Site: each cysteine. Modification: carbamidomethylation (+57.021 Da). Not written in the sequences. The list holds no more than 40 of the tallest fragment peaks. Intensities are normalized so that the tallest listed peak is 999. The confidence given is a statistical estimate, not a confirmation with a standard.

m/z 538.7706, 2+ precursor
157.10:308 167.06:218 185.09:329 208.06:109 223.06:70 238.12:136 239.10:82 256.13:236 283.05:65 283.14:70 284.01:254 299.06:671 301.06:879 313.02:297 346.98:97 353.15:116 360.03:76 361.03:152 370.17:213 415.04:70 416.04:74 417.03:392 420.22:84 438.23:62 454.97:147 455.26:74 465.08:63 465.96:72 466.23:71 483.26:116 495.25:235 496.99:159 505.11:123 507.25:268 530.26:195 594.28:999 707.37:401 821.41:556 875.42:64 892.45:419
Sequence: SPANLSSTGSR [99%]
Modified residues: none; Chemical formula: C42H73N15O18; Calculated monoisotopic mass: 1075.5258 Da; Mass error: +0.8 ppm; Organism: Homo sapiens; Precursor neutral mass: 1075.527 Da; Residues the ladder does not order: T8-R11
Explained peaks: y4 at 420.22; y5 at 507.25; y6 at 594.28; y7 at 707.37; y8 at 821.41; y9 at 892.45; y10++ at 495.25; b2 at 185.09; b3 at 256.13; b4 at 370.17; b5 at 483.26; y9-NH3 at 875.42; b3-H2O at 238.12; b4-NH3 at 353.15; b5-NH3 at 466.23; a2 at 157.10; a5 at 455.26; precursor-NH3++ at 530.26; int(PAN) at 283.14

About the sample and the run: This one is from Homo sapiens. The fragments were produced by HCD.